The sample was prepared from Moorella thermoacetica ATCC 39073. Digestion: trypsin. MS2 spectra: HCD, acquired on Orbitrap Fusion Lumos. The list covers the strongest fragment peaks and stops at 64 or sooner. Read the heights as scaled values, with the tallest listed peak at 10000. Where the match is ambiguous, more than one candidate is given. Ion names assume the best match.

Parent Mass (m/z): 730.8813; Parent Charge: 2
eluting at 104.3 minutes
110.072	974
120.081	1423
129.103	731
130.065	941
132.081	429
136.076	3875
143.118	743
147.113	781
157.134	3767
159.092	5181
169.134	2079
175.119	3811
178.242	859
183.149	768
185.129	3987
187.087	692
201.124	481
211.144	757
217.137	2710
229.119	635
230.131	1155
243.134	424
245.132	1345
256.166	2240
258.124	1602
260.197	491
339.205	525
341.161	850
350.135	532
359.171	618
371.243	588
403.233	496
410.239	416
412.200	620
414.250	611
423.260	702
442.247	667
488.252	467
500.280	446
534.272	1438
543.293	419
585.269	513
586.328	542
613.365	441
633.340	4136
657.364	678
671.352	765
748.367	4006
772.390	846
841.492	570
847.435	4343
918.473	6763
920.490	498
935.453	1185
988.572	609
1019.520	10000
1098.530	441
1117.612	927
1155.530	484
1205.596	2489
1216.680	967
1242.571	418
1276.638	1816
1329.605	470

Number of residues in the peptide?
Length: 13 residues.

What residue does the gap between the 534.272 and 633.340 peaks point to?
Here the gap is 99.068, a match for valine (V) with its residue mass of 99.068.

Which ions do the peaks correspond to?
a2 = 157.134, imm W = 159.092, y1 = 175.119, b2 = 185.129, int. LD-CO = 201.124, int. ML-CO = 217.137, int. LD = 229.119, int. AW-CO = 230.131, int. ML = 245.132, b3 = 256.166, int. AW = 258.124, int. AWT-H2O = 341.161, int. AWT = 359.171, y3 = 403.233, a4 = 414.250, b4 = 442.247, y4 = 534.272, b5 = 543.293, y5 = 633.340, y6 = 748.367, y7 = 847.435, y8 = 918.473, y9 = 1019.520, y10 = 1205.596, y11 = 1276.638

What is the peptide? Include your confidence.
1. ALAWTAVDVMLDR 99%

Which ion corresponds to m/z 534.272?
m/z 534.272 is y4: the last 4 residues (MLDR), charge 1+.